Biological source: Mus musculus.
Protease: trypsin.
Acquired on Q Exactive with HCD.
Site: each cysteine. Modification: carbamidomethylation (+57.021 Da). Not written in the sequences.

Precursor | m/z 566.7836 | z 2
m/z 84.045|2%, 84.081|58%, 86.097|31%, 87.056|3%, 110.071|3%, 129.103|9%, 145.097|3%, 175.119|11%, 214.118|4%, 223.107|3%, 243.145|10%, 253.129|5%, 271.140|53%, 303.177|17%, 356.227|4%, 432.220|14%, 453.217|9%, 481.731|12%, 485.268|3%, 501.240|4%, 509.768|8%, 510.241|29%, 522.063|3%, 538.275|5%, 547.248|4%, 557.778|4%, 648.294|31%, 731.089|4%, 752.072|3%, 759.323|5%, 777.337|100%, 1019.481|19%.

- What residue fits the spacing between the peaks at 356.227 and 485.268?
  Gap of 129.041 observed, consistent with residue mass 129.043 for glutamate (E).

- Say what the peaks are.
  imm(E-H2O) = 84.045, imm(L/I) = 86.097, y1 = 175.119, y2 = 303.177, b2 = 356.227, y3 = 432.220, b3 = 485.268, y7-H2O++ = 501.240, y7++ = 510.241, y4 = 547.248, p-H2O++ = 557.778, y5 = 648.294, y6-H2O = 759.323, y6 = 777.337, y7 = 1019.481

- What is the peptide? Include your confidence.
  1. IK(+114.04)ETDEQR (very strong)